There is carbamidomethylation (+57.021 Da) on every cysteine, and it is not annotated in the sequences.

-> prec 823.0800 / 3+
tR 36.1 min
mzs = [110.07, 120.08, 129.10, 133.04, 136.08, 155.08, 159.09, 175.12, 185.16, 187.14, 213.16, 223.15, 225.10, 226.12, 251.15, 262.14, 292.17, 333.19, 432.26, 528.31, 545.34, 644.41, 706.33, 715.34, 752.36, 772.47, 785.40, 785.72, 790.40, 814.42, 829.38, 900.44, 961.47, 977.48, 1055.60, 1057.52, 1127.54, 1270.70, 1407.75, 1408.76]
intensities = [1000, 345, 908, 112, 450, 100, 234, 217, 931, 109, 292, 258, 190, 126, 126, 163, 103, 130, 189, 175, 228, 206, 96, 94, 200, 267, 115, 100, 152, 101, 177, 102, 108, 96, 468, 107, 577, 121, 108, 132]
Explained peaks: 175.12 -> y1 +R | 333.19 -> y3 +AS | 432.26 -> y4 +V | 545.34 -> y5 +L | 644.41 -> y6 +V | 772.47 -> y7 +Q | 1055.60 -> y9 +PW | 528.31 -> y9^2+ | 1270.70 -> y11 +SQ | 1407.75 -> y12 +H | 977.48 -> y16^2+ | 1127.54 -> y19^2+ +GGW | 213.16 -> b2 +IV | 706.33 -> b12^2+ | 185.16 -> a2 | 225.10 -> internal-HS | 226.12 -> internal-QP | 110.07 -> Imm-H | 133.04 -> Imm-C(cam) | 159.09 -> Imm-W | 1408.76 -> y12 isotope
Plausible peptides:
  IVGGWECEKHSQPWQVLVASR as its M+1 isotope - highly likely, 90%
Elemental formula: C110H168N32O31S; Monoisotopic mass: 2465.2274 Da; Cleavages seen: 11 of 20; Neutral mass: 2466.218 Da (M+1 peak)

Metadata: Source species: Homo sapiens. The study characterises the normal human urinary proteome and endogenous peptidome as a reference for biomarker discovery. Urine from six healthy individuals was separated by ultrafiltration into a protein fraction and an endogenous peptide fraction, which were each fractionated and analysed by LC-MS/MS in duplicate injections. The sample: material: urine; clinical group: healthy; extract: protein fraction (ultrafiltration retentate, digested); fraction: fraction 7-9; method: LC-MS/MS, Q Exactive. Dissociation method: HCD.